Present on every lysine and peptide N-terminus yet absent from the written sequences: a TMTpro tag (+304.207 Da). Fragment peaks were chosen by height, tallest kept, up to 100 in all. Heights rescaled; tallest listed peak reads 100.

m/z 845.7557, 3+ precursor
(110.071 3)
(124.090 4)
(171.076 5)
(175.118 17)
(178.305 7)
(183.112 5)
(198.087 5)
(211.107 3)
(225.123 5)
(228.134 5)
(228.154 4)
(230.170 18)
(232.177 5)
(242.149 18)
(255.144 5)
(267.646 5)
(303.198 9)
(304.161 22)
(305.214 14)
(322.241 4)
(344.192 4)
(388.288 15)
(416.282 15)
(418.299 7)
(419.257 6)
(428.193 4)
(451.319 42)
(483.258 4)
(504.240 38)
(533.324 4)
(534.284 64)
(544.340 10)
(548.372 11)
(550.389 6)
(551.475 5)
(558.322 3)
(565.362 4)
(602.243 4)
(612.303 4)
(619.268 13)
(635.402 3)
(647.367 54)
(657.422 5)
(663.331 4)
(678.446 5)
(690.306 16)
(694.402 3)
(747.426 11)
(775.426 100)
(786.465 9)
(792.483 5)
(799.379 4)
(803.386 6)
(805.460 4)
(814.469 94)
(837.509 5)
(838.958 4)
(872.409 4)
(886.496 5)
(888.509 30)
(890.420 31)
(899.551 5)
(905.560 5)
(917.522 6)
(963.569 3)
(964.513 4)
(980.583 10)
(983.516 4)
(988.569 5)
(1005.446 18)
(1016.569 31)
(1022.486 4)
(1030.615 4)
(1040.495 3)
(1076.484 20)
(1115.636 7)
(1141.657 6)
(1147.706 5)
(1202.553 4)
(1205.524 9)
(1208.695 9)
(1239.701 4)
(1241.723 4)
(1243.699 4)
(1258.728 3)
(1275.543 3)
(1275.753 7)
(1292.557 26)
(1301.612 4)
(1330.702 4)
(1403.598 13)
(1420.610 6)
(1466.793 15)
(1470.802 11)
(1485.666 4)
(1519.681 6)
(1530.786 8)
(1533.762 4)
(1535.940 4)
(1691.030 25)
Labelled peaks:
ion	m/z
y1	175.118
int(QV)	228.134
int(LQ)	242.149
y2	304.161
whole tag	305.214
b1	419.257
y4	504.240
b2	534.284
y5-NH3	602.243
y5	619.268
b3	647.367
y6	690.306
a4	747.426
b4	775.426
y7	803.386
y8-H2O	872.409
b5	888.509
y8	890.420
a6	988.569
y9	1005.446
b6	1016.569
y10	1076.484
b7	1115.636
y11	1205.524
b8	1243.699
y12-NH3	1275.543
y12	1292.557
y13-NH3	1403.598
y13	1420.610
y14	1519.681
Possible peptides: {"NDLQLQVQSEADSLADAEER": "99%"}
Formula: C98[13C]7H172N28[15N]2O42 | Mass error: +1.3 ppm | Precursor neutral mass: 2534.245 Da | Order taken from the database: A17-E18

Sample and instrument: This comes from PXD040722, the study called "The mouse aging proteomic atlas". The sample was sourced from Mus musculus. Tissue pulverised in liquid nitrogen; whole-tissue lysate in Laemmli buffer or low-soluble fraction after SDS/water washes; S-Trap trypsin digestion, TMT16plex labelling, high-pH RP fractionation; nano-LC C18 on Orbitrap Fusion Lumos, positive DDA. Recorded for this sample: strain: C57BL/6J; genotype: wild type; mixed in run: ages 6, 15, 24 and 30 months. Protein cleavage by trypsin. MS instrument: Orbitrap Fusion Lumos.